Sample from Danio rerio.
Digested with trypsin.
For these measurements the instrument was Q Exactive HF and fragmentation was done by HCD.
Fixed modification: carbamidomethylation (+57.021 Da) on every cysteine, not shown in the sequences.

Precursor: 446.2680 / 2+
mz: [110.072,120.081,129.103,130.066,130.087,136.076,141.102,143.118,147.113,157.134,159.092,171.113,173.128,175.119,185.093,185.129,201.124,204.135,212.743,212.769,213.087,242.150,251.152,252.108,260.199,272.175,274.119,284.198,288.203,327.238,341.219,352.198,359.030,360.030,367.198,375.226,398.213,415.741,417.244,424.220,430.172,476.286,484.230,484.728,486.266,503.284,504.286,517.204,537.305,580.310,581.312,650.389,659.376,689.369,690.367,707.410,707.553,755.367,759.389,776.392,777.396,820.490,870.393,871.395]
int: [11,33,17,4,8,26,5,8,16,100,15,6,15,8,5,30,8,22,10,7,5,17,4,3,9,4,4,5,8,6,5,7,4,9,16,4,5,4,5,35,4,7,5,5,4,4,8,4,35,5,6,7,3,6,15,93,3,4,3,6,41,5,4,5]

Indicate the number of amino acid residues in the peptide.
9 residues long.

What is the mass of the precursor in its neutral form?
Taking the proton mass 1.00728 off the m/z and then multiplying by 2 gives 890.521 Da.

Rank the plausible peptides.
1. ALGLLGYGK | very strong

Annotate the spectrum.
147.11 = y1 +K, 204.14 = y2 +G, 367.20 = y3 +Y, 424.22 = y4 +G, 537.31 = y5 +L, 650.39 = y6 +L, 707.41 = y7 +G, 820.49 = y8 +L, 185.13 = b2 +AL, 242.15 = b3 +G, 129.10 = y1-H2O, 130.09 = y1-NH3, 157.13 = a2, 143.12 = LG-CO internal, 171.11 = LG internal, 284.20 = LGL internal, 341.22 = GLLG internal, 136.08 = Y immonium
Probably co-isolated: TIHLTFVPDEEVGGHK/4 at m/z 445.48, with 352.20 = b3, 398.21 = y4, 755.37 = y7, 870.39 = y8